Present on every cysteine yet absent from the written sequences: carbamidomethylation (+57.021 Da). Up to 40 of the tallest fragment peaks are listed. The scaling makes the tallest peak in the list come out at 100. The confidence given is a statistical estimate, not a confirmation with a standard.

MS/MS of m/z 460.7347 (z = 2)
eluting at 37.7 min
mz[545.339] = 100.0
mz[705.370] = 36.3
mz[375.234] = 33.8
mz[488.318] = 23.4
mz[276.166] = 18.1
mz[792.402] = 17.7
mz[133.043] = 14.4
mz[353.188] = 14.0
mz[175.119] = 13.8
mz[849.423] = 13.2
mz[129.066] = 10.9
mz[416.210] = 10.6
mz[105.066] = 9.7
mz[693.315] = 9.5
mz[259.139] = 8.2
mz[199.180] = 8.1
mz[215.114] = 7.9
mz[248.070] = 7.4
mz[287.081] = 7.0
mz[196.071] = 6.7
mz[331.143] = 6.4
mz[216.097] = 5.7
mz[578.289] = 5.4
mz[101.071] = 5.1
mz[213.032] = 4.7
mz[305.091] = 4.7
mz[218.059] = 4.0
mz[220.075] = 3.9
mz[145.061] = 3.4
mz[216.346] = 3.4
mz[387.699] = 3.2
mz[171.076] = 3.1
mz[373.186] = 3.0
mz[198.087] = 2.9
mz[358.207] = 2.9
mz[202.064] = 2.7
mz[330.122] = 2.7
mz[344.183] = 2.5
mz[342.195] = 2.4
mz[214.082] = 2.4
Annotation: y1 (175.119), y2 (276.166), y3 (375.234), y4 (488.318), y5 (545.339), y6 (705.370), y6++ (353.188), y7 (792.402), y8 (849.423), b2 (129.066), b3 (216.097), y2-NH3 (259.139), y3-NH3 (358.207), y6-H2O++ (344.183), y7-H2O++ (387.699), y8-H2O++ (416.210), b3-H2O (198.087), a2 (101.071), int(GS) (145.061), int(CG) (218.059), int(SC-CO) (220.075), int(SC) (248.070), int(GSC-H2O) (287.081), int(GSC) (305.091), int(CGL) (331.143), imm C(cam) (133.043)
Shortlist:
#1 AGSCGLVTR - very high, 99%
PTMs: only the fixed ones | Monoisotopic mass: 919.4546 Da | Mass error: +0.3 ppm | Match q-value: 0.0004 | Observed mass: 919.455 Da

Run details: Conditions of this sample: organism: microbial mat metagenome (Epsilon- and Gammaproteobacteria); material: filamentous microbial biofilm; setting: shallow-water marine gas vent, about 3 m depth; extract: total protein, Laemmli buffer and urea, in-gel trypsin digest; method: label-free nanoLC-MS/MS, C18, Q Exactive HF, data-dependent acquisition. The protease here was trypsin.